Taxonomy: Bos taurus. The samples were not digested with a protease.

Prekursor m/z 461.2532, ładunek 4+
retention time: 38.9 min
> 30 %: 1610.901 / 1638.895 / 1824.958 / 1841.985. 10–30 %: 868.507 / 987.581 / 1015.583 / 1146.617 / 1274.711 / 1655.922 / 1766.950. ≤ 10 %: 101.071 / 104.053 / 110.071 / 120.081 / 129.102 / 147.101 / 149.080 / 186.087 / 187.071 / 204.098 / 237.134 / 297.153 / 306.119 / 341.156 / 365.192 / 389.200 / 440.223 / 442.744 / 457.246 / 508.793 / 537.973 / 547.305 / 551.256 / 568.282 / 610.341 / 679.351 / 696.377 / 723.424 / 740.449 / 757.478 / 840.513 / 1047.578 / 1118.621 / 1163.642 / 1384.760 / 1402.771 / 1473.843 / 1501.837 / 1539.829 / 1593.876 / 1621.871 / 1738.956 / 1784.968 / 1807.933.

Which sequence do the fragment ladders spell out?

In neutral form, the 4+ precursor at m/z 461.2532 has a mass of 1840.984 Da.

Starting from water plus a proton (19.018), the y series reads from the C-terminus:
y2 204.098: +185.080 = a gap (could be A + N, or G + Q, in either order)
y3 341.156: +137.058 = H
y4 440.223: +99.067 = V
y5 568.282: +128.059 = Q
y6 696.377: +128.095 = K
Taking the last y ion from MH+ leaves 1145.61 = residues left unassigned

Series: b; read from: N-terminus; start: a proton (1.007):
b ion 740.449: +739.442 = residues left unassigned
b ion 868.507: +128.058 = Q
b ion 1015.583: +147.076 = F
b ion 1146.617: +131.034 = M
b ion 1274.711: +128.094 = K
b ion 1402.771: +128.060 = Q
b ion 1501.837: +99.066 = V
b ion 1638.895: +137.058 = H
b ion 1766.950: +128.055 = Q
The whole peptide (MH+ - H2O) lies 57.03 above the last b ion, matching G

That gives (739.442 Da)QFMKQVHQG; these steps do not settle the rest.

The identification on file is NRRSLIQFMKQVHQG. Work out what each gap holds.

The gap of 739.442 is NRRSLI, calculated 739.445.
The peptide's calculated mass is 1840.984 Da.

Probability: 0.99
Marked peaks: 101.071: imm. Q, 104.053: imm. M, 110.071: imm. H, 120.081: imm. F, 186.087: y2-H2O, 187.071: y2-NH3, 204.098: y2, 341.156: y3, 365.192: internal-QVH, 440.223: y4, 551.256: y5-NH3, 568.282: y5, 610.341: b5-NH3, 679.351: y6-NH3, 696.377: y6, 723.424: b6-NH3, 740.449: b6, 840.513: a7, 868.507: b7, 987.581: a8, 1015.583: b8, 1118.621: a9, 1146.617: b9, 1274.711: b10, 1384.760: b11-H2O, 1402.771: b11, 1473.843: a12, 1501.837: b12, 1610.901: a13, 1621.871: b13-NH3, 1638.895: b13, 1738.956: a14, 1766.950: b14, 1841.985: p